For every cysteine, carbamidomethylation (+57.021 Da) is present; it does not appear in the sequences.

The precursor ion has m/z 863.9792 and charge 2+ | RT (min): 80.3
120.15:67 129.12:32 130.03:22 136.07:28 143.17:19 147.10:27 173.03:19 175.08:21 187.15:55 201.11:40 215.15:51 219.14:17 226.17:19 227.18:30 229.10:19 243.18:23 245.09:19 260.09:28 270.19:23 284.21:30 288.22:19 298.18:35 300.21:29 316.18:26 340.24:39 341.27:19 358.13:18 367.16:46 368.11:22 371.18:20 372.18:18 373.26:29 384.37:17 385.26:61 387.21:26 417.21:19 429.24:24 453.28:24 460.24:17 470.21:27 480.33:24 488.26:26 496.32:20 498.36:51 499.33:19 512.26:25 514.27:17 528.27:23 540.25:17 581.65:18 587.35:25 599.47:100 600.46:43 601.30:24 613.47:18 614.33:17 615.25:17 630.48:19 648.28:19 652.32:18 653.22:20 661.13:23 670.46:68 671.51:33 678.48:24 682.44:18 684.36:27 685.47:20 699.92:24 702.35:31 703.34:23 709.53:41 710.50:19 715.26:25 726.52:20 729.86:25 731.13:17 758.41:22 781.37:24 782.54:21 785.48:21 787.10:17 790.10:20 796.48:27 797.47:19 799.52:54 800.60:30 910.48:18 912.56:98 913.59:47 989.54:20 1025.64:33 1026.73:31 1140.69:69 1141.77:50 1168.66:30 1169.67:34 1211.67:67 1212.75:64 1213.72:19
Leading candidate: DVTSLADILEAPEIIK
Confidence in the match: 99%
Other contenders: none
Modified residues: none; Error: +2.2 ppm; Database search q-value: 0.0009; Neutral mass: 1725.944 Da; Order not shown by the fragments: D1-V2, S4-L5, P12-E13
Fragment annotation:
147.10	y1 +K
260.09	y2 +I
373.26	y3 +I
599.47	y5 +PE
670.46	y6 +A
799.52	y7 +E
912.56	y8 +L
1025.64	y9 +I
1140.69	y10 +D
1211.67	y11 +A
215.15	b2 +DV
316.18	b3 +T
587.35	b6 +SLA
702.35	b7 +D
129.12	y1-H2O
243.18	y2-NH3
298.18	b3-H2O
385.26	b4-H2O
498.36	b5-H2O
684.36	b7-H2O
910.48	b9-H2O
187.15	a2
288.22	a3
488.26	a5
499.33	b5-H2O 13C
600.46	y5 13C
671.51	y6 13C
800.60	y7 13C
913.59	y8 13C
1141.77	y10 13C
1212.75	y11 13C

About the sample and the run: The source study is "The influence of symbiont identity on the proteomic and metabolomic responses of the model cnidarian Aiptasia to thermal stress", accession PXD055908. Sample source (organism): Exaiptasia diaphana. Conditions of this sample: material: host tissue fraction (symbionts removed). Protease: trypsin. Instrument = Orbitrap Fusion Lumos; fragmentation = HCD. Fragment m/z values are accurate only to about 0.5.